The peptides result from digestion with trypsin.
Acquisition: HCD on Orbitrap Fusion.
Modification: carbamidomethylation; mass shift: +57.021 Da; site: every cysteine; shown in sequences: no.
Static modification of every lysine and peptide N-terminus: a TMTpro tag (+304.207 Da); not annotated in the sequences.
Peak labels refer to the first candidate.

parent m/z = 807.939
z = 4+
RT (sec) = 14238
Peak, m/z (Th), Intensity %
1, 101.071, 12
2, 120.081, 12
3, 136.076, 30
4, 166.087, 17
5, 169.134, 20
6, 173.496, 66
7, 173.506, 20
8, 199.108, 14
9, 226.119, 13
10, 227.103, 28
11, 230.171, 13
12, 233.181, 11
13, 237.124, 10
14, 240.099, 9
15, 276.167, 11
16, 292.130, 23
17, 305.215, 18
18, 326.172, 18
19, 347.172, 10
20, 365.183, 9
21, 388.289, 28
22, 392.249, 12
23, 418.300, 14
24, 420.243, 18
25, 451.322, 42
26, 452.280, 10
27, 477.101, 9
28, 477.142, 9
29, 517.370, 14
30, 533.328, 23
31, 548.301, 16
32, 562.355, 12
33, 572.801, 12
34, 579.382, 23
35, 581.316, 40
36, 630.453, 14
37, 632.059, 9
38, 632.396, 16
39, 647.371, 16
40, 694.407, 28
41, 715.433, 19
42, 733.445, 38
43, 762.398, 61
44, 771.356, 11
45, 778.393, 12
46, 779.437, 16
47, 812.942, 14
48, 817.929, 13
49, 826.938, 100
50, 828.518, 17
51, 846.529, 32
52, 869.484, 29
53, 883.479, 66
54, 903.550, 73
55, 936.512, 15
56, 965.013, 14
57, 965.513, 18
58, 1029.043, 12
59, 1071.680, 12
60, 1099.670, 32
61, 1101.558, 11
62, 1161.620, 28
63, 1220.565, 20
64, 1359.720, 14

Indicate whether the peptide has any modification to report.
No, nothing to report.

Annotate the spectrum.
451.322  y1 +K
579.382  y2 +Q
694.407  y3 +D
936.512  y5 +NQ
1161.620  y7 +PQ
581.316  y7²⁺
1359.720  y9 +PT
418.300  b1 +L
533.328  b2 +D
632.396  b3 +V
733.445  b4 +T
846.529  b5 +L
903.550  b6 +G
1099.670  b8 +PV
562.355  y2-NH3
572.801  y7-NH3²⁺
715.433  b4-H2O
828.518  b5-H2O
1071.680  a8
326.172  internal VPE
101.071  imm(Q)
305.215  tag ion

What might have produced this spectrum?
LDVTLGPVPEVSETQPTPQNQDQK
Assignment confidence: very strong
Lower-ranked matches: nothing close

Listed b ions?
b1, b2, b3, b4, b5, b6 and b8.

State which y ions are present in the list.
y1, y2, y3, y5, y7 and y9.

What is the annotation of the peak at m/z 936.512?
At m/z 936.512: y5, corresponding to the last 5 residues (NQDQK), charge 1+.